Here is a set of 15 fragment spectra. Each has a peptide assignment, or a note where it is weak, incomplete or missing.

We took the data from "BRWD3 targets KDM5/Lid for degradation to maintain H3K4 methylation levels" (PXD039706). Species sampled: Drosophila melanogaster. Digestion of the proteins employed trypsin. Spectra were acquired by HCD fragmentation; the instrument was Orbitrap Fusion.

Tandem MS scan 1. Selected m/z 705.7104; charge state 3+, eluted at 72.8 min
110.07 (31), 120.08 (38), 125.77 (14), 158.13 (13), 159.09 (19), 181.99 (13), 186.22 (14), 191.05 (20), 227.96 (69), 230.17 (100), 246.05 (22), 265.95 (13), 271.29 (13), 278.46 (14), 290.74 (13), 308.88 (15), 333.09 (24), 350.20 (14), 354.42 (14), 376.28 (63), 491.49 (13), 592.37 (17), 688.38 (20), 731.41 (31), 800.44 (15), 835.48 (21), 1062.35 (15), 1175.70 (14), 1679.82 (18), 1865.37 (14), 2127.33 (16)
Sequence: no peptide assigned

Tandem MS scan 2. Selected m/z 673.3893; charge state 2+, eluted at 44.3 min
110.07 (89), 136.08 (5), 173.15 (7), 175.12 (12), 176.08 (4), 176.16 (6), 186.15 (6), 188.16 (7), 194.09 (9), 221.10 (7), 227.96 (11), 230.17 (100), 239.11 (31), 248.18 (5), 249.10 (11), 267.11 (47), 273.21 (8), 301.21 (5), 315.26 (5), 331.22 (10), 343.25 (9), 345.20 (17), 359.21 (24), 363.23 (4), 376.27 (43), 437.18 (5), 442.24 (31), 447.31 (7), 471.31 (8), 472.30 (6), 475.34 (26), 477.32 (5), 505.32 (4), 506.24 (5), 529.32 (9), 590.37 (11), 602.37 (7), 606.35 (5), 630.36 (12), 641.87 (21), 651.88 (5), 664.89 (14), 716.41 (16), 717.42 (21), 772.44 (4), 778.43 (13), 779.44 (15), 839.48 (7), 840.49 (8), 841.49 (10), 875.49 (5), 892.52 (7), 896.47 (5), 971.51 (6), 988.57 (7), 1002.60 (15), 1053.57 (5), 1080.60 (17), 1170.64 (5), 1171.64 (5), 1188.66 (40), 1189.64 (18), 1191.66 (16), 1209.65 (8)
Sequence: [+229.1629]-ELGTPNEK[+229.1629] (fair)
Annotated peaks:
376.27 y1 +K[+229.1629]
505.32 y2 +E
716.41 y4 +PN
359.21 b1 +[+229.1629]-E
472.30 b2 +L
529.32 b3 +G
630.36 b4 +T
331.22 a1
602.37 a4
230.17 tag ion

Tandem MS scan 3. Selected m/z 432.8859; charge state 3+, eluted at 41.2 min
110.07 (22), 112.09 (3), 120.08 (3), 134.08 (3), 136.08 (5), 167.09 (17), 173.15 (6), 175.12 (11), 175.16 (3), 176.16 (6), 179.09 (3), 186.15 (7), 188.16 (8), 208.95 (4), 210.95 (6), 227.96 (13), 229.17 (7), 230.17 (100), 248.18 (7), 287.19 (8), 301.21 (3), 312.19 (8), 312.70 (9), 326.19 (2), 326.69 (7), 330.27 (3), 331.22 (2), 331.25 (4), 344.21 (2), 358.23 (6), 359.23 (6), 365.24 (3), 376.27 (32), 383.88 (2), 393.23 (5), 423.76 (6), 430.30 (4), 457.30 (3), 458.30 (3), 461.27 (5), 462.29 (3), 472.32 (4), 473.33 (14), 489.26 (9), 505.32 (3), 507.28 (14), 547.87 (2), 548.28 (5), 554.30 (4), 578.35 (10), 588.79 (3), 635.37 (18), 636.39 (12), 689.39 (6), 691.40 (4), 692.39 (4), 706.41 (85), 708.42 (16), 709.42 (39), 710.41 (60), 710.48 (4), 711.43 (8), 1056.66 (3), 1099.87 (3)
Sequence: unidentified

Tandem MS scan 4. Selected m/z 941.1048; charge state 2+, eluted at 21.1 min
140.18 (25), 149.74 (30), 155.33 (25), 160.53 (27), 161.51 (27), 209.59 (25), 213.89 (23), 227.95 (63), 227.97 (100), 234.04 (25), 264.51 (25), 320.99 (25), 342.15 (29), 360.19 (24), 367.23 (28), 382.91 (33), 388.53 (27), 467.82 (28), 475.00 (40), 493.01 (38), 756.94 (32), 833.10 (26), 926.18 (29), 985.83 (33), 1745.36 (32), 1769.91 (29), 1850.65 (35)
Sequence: no peptide assigned

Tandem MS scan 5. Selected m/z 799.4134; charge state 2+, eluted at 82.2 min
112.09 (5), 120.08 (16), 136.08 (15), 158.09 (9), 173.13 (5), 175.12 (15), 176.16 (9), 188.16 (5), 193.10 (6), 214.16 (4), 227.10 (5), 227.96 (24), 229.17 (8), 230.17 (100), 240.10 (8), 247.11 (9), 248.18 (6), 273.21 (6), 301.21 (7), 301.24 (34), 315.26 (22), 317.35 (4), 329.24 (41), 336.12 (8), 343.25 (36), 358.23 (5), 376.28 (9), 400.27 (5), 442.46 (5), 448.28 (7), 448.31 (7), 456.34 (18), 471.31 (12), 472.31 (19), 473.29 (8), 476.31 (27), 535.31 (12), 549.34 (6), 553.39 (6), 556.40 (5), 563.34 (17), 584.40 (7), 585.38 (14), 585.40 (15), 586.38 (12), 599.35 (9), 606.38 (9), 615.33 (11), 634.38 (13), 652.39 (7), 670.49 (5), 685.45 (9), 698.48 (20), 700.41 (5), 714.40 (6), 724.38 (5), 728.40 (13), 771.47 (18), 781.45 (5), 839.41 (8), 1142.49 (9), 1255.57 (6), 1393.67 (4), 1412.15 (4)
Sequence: [+229.1629]-LLPEC[+57.0215]FTFADR (tentative)
Annotated peaks:
175.12 y1 +R
1142.49 y9
1255.57 y10 +L
343.25 b1 +[+229.1629]-L
456.34 b2 +L
553.39 b3 +P
158.09 y1-NH3
315.26 a1
112.09 imm(R-NH3)
120.08 imm(F)
230.17 tag ion

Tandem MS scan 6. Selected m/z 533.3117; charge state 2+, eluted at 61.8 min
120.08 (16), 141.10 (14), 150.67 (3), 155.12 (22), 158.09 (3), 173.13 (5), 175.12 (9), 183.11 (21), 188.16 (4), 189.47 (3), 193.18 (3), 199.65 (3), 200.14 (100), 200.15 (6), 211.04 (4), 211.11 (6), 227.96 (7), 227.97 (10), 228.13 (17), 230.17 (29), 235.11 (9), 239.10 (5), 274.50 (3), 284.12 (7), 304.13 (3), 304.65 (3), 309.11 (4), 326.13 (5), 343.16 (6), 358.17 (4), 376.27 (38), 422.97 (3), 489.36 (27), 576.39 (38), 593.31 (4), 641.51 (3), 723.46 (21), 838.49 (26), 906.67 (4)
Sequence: [+42.0106]-AQTAYLK[+229.1629] (tentative)
Annotated peaks:
376.27 y1 +K[+229.1629]
489.36 y2 +L
723.46 y4 +AY
343.16 b3 +[+42.0106]-AQT
326.13 b3-NH3
230.17 tag ion

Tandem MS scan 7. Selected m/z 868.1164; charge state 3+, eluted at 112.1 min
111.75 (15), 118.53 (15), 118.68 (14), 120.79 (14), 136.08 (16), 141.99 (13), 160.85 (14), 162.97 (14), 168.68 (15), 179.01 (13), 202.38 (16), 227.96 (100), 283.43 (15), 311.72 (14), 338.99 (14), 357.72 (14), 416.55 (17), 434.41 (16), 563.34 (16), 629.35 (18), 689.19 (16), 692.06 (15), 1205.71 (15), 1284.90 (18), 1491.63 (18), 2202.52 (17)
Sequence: unknown

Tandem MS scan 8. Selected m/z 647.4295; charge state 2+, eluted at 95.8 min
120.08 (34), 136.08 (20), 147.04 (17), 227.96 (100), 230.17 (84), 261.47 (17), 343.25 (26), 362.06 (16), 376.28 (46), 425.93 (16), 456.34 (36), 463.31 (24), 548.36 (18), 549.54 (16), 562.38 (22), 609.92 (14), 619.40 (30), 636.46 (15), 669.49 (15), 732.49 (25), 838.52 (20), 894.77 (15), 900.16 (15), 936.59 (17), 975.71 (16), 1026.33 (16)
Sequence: unknown

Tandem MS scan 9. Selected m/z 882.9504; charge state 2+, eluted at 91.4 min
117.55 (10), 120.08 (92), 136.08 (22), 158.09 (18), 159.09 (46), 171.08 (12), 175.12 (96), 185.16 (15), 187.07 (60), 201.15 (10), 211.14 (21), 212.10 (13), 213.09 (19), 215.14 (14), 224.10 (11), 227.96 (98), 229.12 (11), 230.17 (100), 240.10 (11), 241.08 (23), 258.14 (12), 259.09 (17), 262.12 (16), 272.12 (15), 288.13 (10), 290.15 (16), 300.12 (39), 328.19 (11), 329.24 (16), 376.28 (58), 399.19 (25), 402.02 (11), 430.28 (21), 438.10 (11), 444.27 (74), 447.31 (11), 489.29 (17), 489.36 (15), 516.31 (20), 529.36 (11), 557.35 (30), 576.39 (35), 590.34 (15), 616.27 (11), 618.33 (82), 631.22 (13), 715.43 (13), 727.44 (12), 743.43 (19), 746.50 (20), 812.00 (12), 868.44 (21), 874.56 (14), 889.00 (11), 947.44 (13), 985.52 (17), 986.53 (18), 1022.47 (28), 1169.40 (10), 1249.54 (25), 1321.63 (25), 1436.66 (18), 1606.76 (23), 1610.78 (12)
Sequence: [+229.1629]-VDIWPSFTWNDR (fair)
Annotated peaks:
175.12 y1 +R
290.15 y2 +D
1022.47 y8
1321.63 y10 +IW
1436.66 y11 +D
329.24 b1 +[+229.1629]-V
444.27 b2 +D
557.35 b3 +I
743.43 b4 +W
158.09 y1-NH3
529.36 a3
715.43 a4
120.08 imm(F)
159.09 imm(W)
230.17 tag ion

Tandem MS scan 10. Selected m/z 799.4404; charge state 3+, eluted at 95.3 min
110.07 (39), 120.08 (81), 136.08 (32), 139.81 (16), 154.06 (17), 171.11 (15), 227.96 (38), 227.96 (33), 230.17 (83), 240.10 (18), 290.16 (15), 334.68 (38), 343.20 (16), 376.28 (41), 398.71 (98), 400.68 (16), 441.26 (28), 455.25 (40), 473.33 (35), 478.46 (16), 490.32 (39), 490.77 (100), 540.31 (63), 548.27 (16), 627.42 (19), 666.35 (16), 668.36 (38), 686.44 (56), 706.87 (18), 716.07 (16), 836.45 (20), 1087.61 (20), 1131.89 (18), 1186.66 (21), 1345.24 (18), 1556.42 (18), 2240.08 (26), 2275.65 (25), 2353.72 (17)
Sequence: [+229.1629]-TEHAQLAVMVSSLAALEQLR (good)
Annotated peaks:
1087.61 y10
668.36 b4
334.68 b4++
398.71 b5++ +Q
455.25 b6++ +L
490.77 b7++ +A
540.31 b8++ +V
290.16 b3-H2O++
343.20 int(SLAA)
110.07 imm(H)
230.17 tag ion

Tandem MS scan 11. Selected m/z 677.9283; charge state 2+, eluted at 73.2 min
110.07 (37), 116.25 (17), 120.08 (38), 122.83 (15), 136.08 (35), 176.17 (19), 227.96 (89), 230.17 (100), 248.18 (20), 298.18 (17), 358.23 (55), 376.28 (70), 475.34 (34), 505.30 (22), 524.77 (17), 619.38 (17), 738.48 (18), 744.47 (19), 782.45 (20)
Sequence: [+229.1629]-QFLYVVK[+229.1629] (tentative)
Annotated peaks:
376.28 y1 +K[+229.1629]
475.34 y2 +V
358.23 b1 +[+229.1629]-Q
505.30 b2 +F
120.08 imm(F)
136.08 imm(Y)
230.17 tag ion

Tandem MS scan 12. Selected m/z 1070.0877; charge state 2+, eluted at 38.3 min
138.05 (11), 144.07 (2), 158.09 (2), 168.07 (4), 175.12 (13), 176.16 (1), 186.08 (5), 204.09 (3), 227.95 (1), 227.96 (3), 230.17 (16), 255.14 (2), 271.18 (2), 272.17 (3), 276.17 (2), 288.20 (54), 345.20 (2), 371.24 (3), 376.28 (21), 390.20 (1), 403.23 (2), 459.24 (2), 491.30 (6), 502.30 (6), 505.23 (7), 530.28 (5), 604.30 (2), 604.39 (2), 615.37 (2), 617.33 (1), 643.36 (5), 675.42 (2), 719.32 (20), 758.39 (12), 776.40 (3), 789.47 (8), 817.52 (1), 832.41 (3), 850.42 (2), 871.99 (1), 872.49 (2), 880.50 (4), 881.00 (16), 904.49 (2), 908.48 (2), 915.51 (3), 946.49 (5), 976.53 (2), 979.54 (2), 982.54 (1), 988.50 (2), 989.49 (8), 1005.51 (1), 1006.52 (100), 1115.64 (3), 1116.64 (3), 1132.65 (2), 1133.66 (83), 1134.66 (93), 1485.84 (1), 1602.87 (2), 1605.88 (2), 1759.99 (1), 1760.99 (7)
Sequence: none found

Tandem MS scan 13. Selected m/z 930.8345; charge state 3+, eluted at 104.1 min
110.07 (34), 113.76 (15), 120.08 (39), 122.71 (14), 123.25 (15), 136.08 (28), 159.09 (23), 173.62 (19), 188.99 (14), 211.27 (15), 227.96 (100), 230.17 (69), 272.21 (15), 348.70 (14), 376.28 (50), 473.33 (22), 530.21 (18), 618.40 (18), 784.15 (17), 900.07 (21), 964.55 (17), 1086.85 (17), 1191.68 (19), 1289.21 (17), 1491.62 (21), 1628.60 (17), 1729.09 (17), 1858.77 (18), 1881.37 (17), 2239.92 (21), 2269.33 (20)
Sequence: none found

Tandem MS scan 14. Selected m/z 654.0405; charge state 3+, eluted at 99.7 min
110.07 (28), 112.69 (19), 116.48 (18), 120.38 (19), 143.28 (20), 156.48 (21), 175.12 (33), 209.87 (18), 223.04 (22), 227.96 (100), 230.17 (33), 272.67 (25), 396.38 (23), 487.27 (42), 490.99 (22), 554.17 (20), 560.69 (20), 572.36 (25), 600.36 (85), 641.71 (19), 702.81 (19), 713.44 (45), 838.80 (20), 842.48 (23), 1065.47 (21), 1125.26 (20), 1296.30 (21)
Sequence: [+229.1629]-EQLLEQLSLQFINR (good)
Annotated peaks:
175.12 y1 +R
487.27 b2 +[+229.1629]-EQ
600.36 b3 +L
713.44 b4 +L
842.48 b5 +E
572.36 a3
230.17 tag ion

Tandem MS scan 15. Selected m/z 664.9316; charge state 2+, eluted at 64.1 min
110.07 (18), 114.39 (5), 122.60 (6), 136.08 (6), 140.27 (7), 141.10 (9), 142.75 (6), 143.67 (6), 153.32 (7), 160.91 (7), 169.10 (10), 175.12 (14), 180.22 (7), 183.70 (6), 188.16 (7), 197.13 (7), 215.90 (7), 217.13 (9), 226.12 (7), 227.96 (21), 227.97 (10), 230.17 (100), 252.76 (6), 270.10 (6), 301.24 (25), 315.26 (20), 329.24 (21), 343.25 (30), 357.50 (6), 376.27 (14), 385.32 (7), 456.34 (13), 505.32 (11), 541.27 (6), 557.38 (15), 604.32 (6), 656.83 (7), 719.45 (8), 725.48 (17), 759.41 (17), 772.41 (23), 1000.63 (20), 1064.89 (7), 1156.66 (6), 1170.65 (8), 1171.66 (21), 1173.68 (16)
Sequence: none found